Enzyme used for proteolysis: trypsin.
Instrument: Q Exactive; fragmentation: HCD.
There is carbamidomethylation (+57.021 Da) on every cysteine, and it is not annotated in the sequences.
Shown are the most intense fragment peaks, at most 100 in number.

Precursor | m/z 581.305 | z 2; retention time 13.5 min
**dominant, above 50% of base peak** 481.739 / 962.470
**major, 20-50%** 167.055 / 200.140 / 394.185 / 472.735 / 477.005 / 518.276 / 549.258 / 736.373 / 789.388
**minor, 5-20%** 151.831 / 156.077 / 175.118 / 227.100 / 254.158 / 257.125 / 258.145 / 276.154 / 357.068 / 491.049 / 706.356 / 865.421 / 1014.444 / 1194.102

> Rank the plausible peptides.
- AKPETQIHTH - confident, 99%

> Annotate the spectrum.
156.077: y_1+
200.140: b_2+
257.125: y_2+
394.185: y_3+
472.735: y_8-H2O++
481.739: y_8++
706.356: internal-PETQIH
736.373: y_6+
865.421: y_7+
962.470: y_8+